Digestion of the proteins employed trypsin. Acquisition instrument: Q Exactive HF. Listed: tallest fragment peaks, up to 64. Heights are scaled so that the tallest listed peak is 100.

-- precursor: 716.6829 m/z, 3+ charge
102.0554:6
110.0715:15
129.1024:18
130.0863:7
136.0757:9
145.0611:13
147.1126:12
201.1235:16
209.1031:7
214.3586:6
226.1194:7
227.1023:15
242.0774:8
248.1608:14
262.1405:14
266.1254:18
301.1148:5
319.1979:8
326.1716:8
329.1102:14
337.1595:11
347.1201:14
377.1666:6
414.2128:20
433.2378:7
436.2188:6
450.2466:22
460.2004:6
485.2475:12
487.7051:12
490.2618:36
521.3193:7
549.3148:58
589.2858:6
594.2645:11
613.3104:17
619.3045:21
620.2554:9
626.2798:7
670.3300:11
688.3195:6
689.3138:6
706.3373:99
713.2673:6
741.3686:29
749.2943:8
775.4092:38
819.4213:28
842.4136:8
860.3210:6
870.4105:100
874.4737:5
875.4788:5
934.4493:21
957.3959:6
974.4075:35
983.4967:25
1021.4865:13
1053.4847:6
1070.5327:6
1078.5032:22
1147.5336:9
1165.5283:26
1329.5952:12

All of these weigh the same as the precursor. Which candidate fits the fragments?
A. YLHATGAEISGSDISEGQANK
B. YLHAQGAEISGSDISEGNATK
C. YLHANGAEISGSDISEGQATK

The answer is YLHAQGAEISGSDISEGNATK, option B. The number of matched b and y ions is 3 for A, 20 for B and 5 for C.

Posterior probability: 0.90
Matched peaks: imm(E) (102.0554); imm(H) (110.0715); y1-18 (129.1024); y1-17 (130.0863); imm(Y) (136.0757); internal SG (145.0611); y1 (147.1126); internal IS (201.1235); internal HA (209.1031); y2 (248.1608); internal EGN (301.1148); y3 (319.1979); internal HAQ (337.1595); internal SGSD (347.1201); b3 (414.2128); y4 (433.2378); internal LHAQ (450.2466); b4 (485.2475); y5 (490.2618); b5 (613.3104); y6 (619.3045); b6 (670.3300); y7-17 (689.3138); y7 (706.3373); b7 (741.3686); y8 (819.4213); a8 (842.4136); b8 (870.4105); y9 (934.4493); b9 (983.4967); y10 (1021.4865); b10 (1070.5327); y11 (1078.5032); y12-18 (1147.5336); y12 (1165.5283)